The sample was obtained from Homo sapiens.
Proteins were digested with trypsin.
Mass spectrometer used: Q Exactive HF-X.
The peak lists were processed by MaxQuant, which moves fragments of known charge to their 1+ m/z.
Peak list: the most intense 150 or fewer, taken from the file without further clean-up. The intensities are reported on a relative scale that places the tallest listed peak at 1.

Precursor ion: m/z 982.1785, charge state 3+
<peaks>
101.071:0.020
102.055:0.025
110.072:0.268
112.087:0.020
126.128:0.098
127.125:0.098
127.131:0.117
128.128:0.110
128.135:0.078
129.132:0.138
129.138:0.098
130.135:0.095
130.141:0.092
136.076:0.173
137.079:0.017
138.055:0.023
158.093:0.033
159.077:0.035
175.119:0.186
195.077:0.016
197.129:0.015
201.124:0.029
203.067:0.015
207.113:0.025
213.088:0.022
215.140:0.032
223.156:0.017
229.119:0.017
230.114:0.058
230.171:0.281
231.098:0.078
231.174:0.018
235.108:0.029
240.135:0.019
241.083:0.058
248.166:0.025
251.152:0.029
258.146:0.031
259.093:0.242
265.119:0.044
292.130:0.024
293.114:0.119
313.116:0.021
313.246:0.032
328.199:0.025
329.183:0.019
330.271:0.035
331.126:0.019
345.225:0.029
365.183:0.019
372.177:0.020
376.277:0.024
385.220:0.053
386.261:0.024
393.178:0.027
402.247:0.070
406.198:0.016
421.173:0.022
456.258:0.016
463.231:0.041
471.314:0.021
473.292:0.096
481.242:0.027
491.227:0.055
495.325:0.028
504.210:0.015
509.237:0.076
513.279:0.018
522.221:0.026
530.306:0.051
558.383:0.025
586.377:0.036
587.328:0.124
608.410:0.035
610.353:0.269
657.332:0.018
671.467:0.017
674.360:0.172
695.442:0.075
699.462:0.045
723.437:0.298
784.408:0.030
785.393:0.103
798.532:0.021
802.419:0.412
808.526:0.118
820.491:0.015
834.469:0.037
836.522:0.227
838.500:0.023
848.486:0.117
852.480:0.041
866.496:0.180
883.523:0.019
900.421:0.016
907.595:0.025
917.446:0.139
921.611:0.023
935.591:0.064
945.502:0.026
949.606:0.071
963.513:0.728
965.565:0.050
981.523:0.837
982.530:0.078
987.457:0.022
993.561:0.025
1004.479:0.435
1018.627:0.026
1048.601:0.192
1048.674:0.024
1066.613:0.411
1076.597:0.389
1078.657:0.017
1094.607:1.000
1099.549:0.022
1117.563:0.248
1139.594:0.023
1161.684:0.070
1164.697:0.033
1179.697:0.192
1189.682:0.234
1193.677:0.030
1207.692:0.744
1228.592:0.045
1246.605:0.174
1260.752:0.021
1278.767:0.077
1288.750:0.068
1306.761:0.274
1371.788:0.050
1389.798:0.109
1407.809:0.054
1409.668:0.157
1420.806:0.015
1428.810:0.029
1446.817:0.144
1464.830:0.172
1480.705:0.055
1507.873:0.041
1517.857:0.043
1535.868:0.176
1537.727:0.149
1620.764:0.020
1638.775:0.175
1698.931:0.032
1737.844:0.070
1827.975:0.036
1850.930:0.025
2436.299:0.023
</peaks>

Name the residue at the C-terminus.
The residue is arginine (R).

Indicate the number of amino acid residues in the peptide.
26 residues.

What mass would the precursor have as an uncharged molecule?
2943.514 Da, from (m/z − 1.00728) × 3.

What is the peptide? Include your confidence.
  EEIHK[TMT6plex]DLLVTGAYEISDQSGGAGGLR (very high)

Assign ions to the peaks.
175.119 -> y_1, 345.225 -> y_3, 402.247 -> y_4, 530.306 -> y_6, 587.328 -> y_7, 674.360 -> y_8, 802.419 -> y_9, 917.446 -> y_10, 1004.479 -> y_11, 1117.563 -> y_12, 1246.605 -> y_13, 1409.668 -> y_14, 1480.705 -> y_15, 1537.727 -> y_16, 1638.775 -> y_17, 1737.844 -> y_18, 1850.930 -> y_19, 2436.299 -> y_22, 259.093 -> b_2, 372.177 -> b_3, 509.237 -> b_4, 866.496 -> b_5, 1094.607 -> b_7, 1207.692 -> b_8, 1306.761 -> b_9, 1407.809 -> b_10, 1464.830 -> b_11, 1535.868 -> b_12, 1698.931 -> b_13, 1827.975 -> b_14, 158.093 -> y_1-NH3, 328.199 -> y_3-NH3, 385.220 -> y_4-NH3, 456.258 -> y_5-NH3, 513.279 -> y_6-NH3, 657.332 -> y_8-NH3, 784.408 -> y_9-H2O, 785.393 -> y_9-NH3, 900.421 -> y_10-NH3, 987.457 -> y_11-NH3, 1099.549 -> y_12-H2O, 1228.592 -> y_13-H2O, 1620.764 -> y_17-H2O, 241.083 -> b_2-H2O, 491.227 -> b_4-H2O, 848.486 -> b_5-H2O, 963.513 -> b_6-H2O, 1076.597 -> b_7-H2O, 1189.682 -> b_8-H2O, 1288.750 -> b_9-H2O, 1389.798 -> b_10-H2O, 1446.817 -> b_11-H2O, 1517.857 -> b_12-H2O, 102.055 -> a_1, 231.098 -> a_2, 481.242 -> a_4, 838.500 -> a_5, 1066.613 -> a_7, 1179.697 -> a_8, 1278.767 -> a_9, 1507.873 -> a_12, 159.077 -> int TG, 201.124 -> int VT, 203.067 -> int SD, 207.113 -> int AY-CO, 223.156 -> int IH-CO, 229.119 -> int DL, 230.114 -> int TGA, 235.108 -> int AY, 240.135 -> int VTG-H2O, 251.152 -> int IH, 258.146 -> int VTG, 265.119 -> int YE-CO, 292.130 -> int GAY, 293.114 -> int YE, 313.116 -> int SDQ-H2O, 329.183 -> int VTGA, 331.126 -> int SDQ, 393.178 -> int TGAY, 406.198 -> int YEI, 421.173 -> int GAYE, 473.292 -> int K[TMT6plex]D, 495.325 -> int HK[TMT6plex], 586.377 -> int K[TMT6plex]DL, 608.410 -> int IHK[TMT6plex], 610.353 -> int HK[TMT6plex]D, 699.462 -> int K[TMT6plex]DLL, 723.437 -> int IHK[TMT6plex]D, 101.071 -> imm. Q, 110.072 -> imm. H, 112.087 -> imm. R-NH3, 136.076 -> imm. Y, 230.171 -> cleaved tag, 126.128 -> tag reporter, 127.125 -> tag reporter, 127.131 -> tag reporter, 128.128 -> tag reporter, 128.135 -> tag reporter, 129.132 -> tag reporter, 129.138 -> tag reporter, 130.135 -> tag reporter, 130.141 -> tag reporter, 137.079 -> imm. Y M+1, 231.174 -> cleaved tag M+1

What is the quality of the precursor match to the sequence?
Theory gives m/z 982.1786; the error is then -0.1 ppm.

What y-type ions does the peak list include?
y1, y3, y4, y6, y7, y8, y9, y10, y11, y12, y13, y14, y15, y16, y17, y18, y19 and y22.

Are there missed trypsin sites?
The enzyme failed to cut after K5, giving a count of 1.